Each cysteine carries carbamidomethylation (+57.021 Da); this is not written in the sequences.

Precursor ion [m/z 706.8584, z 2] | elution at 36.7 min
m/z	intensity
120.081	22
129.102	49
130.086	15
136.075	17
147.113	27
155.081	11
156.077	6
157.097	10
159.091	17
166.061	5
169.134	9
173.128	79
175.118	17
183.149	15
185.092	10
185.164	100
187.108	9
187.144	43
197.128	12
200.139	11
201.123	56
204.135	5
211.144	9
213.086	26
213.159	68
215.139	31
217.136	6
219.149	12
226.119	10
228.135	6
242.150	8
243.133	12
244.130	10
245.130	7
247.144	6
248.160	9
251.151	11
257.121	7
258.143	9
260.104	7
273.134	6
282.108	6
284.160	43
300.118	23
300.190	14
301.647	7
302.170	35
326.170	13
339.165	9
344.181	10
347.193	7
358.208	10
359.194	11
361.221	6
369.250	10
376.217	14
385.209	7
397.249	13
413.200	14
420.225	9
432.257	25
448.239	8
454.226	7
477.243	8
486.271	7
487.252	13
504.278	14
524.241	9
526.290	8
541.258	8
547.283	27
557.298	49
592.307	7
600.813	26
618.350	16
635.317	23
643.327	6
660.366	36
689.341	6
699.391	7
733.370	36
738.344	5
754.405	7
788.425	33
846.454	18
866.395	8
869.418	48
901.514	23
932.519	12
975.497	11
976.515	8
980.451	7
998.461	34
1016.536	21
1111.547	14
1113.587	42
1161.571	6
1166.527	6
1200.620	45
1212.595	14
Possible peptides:
#1 SLTLEYAMQQTK | 0.99
Mods: none; Elemental formula: C61H101N15O21S; Theoretical neutral mass: 1411.7017 Da; Precursor error: +0.4 ppm; Intensity explained: 33%; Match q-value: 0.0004
Fragment assignments:
129.102: y1-H2O
130.086: y1-NH3
136.075: Imm-Y
147.113: y1
173.128: a2
201.123: b2
248.160: y2
284.160: b3-H2O
302.170: b3
326.170: internal TLE-H2O
344.181: internal TLE
358.208: y3-H2O
359.194: y3-NH3
376.217: y3
397.249: b4-H2O
486.271: y4-H2O
487.252: y4-NH3
504.278: y4
526.290: b5-H2O
635.317: y5
689.341: b6-H2O
869.418: y7
980.451: y8-H2O
998.461: y8
1111.547: y9
1212.595: y10

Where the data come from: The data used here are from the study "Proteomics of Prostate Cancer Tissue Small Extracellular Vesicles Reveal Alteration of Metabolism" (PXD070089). The sample was sourced from Mus musculus. Proteolytic enzyme: trypsin. The instrument in this experiment was Q Exactive HF; ions were fragmented by HCD.